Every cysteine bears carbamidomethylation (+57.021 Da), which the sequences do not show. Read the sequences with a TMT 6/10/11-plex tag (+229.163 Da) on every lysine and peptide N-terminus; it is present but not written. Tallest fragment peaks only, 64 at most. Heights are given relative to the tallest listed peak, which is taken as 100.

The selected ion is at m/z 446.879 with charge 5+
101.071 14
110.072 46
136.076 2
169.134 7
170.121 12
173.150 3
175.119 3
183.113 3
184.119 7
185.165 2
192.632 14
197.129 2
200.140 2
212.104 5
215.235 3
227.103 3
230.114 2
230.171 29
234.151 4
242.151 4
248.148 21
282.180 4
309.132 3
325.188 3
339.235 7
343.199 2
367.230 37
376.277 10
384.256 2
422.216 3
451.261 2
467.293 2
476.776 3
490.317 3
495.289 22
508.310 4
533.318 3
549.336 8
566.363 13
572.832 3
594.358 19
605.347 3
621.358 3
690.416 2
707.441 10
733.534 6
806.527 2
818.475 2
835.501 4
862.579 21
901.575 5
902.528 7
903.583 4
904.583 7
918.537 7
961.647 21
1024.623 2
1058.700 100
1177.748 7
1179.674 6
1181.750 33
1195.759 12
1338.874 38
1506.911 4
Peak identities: 376.277 y1+ | 733.534 y2+ | 862.579 y3+ | 961.647 y4+ | 1058.700 y5+ | 1195.759 y6+ | 367.230 b1+ | 184.119 b1++ | 495.289 b2+ | 248.148 b2++ | 594.358 b3+ | 707.441 b4+ | 835.501 b5+ | 1177.748 y6-H2O+ | 1506.911 y9-NH3+ | 690.416 b4-NH3+ | 818.475 b5-NH3+ | 918.537 b6-H2O+ | 339.235 a1+ | 467.293 a2+ | 566.363 a3+ | 169.134 internal-PV-CO | 197.129 internal-PV | 212.104 internal-QT-H2O | 230.114 internal-QT | 242.151 internal-IQ | 325.188 internal-IQT-H2O | 343.199 internal-IQT | 101.071 immonium Q | 110.072 immonium H | 230.171 whole tag
Call: HQVIQTVHPVEKK (very strong)
Mods: only the fixed ones | Molecular formula: C93[13C]12H175N24[15N]3O25 | Monoisotopic mass: 2229.3566 Da | Explained intensity: 69% | Cleavages seen: 11 of 12 | Organism: Homo sapiens | Residues the ladder does not order: T6-V7

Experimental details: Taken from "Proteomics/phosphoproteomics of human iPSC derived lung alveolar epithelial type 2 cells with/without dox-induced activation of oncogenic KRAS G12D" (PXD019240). This sample is of Homo sapiens origin. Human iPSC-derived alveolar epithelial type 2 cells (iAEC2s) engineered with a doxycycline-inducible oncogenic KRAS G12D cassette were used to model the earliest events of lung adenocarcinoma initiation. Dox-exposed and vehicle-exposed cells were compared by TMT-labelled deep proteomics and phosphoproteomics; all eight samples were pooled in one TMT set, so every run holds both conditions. Conditions of this sample: strain: iPSC line with NKX2-1 GFP and SFTPC tdTomato reporters; material: iPSC-derived alveolar epithelial type 2 cells; genotype: doxycycline-inducible KRAS G12D in AAVS1; extract: whole proteome; tmt mix: doxycycline vs vehicle. The proteins had been digested by trypsin. Recorded on Q Exactive HF-X. Note that fragments of known charge are reported as if singly charged.